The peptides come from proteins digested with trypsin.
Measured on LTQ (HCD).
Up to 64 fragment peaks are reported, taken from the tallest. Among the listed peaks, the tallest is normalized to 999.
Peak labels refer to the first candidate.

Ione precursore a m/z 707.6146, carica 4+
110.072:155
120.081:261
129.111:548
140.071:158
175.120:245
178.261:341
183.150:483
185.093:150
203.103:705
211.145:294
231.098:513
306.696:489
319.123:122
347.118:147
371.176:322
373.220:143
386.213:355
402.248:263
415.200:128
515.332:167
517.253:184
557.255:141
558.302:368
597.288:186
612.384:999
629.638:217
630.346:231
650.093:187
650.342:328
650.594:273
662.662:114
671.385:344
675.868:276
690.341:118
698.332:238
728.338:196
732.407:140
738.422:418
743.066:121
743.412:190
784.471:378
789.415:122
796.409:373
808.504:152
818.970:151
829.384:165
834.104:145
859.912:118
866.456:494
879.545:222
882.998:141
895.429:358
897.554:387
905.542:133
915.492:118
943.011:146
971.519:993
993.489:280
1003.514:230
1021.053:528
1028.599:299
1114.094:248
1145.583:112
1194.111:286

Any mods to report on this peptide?
Yes (carbamidomethylation on C5).

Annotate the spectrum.
175.120 [y1]; 402.248 [y4]; 515.332 [y5]; 612.384 [y6]; 306.696 [y6++]; 808.504 [y8]; 879.545 [y9]; 738.422 [y14++]; 943.011 [y18++]; 971.519 [y19++]; 1021.053 [y20++]; 1114.094 [y21++]; 743.066 [y21+++]; 1194.111 [y22++]; 796.409 [y22+++]; 834.104 [y23+++]; 866.456 [y24+++]; 650.093 [y24++++]; 231.098 [b2]; 203.103 [a2]; 183.150 [int PL-CO]; 211.145 [int PL]; 319.123 [int C(+57.02)W-CO]; 347.118 [int C(+57.02)W]; 371.176 [int PLC(+57.02)]; 557.255 [int PLC(+57.02)W]; 110.072 [immonium H]; 650.342 [y24++++ M+1]; 650.594 [y24++++ M+2]

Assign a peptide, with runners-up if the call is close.
TEPLC(+57.02)WVGSANHPIRDDAPVPLAVGR
Chance of being right: 0.99